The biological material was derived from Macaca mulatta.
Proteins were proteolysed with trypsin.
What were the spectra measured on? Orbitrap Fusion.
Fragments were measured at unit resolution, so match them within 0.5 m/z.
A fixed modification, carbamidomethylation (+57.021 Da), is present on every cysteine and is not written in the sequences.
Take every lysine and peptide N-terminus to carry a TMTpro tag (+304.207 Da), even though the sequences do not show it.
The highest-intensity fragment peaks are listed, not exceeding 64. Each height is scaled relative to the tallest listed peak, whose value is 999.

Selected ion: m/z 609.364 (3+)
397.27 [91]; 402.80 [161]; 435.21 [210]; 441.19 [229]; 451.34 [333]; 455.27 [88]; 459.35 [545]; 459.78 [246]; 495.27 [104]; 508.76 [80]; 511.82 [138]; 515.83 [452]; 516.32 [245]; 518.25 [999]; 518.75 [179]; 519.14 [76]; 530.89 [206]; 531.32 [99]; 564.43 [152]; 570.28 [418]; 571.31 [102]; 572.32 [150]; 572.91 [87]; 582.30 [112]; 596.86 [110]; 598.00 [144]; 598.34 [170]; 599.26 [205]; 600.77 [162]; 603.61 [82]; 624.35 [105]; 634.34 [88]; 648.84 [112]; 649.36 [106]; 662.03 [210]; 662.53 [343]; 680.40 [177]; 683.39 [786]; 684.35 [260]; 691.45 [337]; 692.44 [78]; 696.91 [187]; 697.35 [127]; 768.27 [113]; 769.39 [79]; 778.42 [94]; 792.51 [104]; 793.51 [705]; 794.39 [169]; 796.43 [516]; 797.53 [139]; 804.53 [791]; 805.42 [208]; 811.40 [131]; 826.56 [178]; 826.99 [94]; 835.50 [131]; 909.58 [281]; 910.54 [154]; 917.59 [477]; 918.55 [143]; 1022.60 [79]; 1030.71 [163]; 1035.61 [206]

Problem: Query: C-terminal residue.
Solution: That is arginine (R).

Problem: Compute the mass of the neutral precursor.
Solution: 1825.070 Da, which is the difference m/z − 1.00728 multiplied by 3.

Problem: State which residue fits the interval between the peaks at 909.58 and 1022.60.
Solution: gap=113.02; residue=leucine or isoleucine (L/I); residue mass=113.08

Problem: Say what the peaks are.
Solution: b5 (804.53), y5 (683.39), b6^2+ (459.35), y6 (796.43), b6 (917.59), b7^2+ (515.83), y4 (570.28), b4 (691.45), y7 (909.58), y5 13C (684.35), y3 (441.19), b5 13C (805.42), b12^2+ (826.56), b7 (1030.71), y7 13C (910.54), b8^2+ (572.32), b6 13C (918.55), y6 13C (797.53), y8^2+ (511.82), y10^2+ (596.86), y4 13C (571.31), b3 (634.34), y7^2+ (455.27), precursor-H2O^3+ (603.61), y8 (1022.60), b4 13C (692.44)

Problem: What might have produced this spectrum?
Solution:
#1 TIDGILLLIEHER, firm, 99%

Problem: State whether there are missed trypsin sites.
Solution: There are none.

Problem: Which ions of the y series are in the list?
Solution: y3, y4, y5, y6, y7, y8 and y10.

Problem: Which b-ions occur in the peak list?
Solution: b3, b4, b5, b6, b7, b8 and b12.

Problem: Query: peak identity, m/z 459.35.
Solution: m/z 459.35 is due to b6^2+, that is, the first 6 residues (TIDGIL), charge 2+.